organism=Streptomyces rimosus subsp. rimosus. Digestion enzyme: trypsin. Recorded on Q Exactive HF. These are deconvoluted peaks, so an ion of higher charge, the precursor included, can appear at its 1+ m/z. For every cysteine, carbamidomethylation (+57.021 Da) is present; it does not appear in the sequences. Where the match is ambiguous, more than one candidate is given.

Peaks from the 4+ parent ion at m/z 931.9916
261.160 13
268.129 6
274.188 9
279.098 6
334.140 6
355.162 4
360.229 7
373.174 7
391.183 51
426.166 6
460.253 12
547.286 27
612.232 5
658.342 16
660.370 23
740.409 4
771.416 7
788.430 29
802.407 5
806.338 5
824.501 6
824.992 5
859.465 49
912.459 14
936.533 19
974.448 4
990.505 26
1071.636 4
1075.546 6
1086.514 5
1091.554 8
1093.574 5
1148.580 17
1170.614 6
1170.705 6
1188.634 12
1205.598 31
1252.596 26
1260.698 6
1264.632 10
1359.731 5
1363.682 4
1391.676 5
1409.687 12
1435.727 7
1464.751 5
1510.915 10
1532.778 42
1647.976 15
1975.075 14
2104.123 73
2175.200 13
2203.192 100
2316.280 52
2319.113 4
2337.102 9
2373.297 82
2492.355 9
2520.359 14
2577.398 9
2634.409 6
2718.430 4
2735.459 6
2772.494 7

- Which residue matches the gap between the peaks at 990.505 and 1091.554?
  Observed 101.049, residue mass 101.048, matched to threonine (T).

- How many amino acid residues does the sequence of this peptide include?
  Residue count: 37.

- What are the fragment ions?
  * 274.188 = y2 +VR
* 460.253 = y4 +GE
* 547.286 = y5 +S
* 660.370 = y6 +L
* 788.430 = y7 +Q
* 859.465 = y8 +A
* 990.505 = y9 +M
* 1091.554 = y10 +T
* 1148.580 = y11 +G
* 1205.598 = y12 +G
* 1409.687 = y14 +GF
* 1071.636 = b11
* 1170.705 = b12 +V
* 1510.915 = b16
* 1647.976 = b17 +H
* 1975.075 = b20 +PDD
* 2104.123 = b21 +E
* 2203.192 = b22 +V
* 2316.280 = b23 +L
* 2373.297 = b24 +G
* 2520.359 = b25 +F
* 1260.698 = b25²⁺
* 2577.398 = b26 +G
* 2634.409 = b27 +G
* 2735.459 = b28 +T
* 1391.676 = y14-H2O
* 2718.430 = b28-NH3
* 1359.731 = b28-NH3²⁺
* 2175.200 = a22
* 373.174 = SGEV internal

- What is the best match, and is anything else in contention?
  - LPAVRPPSGPVVVVAAHPDDEVLGFGGTMAQLSGEVR - 99%

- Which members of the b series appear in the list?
  b11, b12, b16, b17, b20, b21, b22, b23, b24, b25, b26, b27 and b28.

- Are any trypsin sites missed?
  The peptide contains none.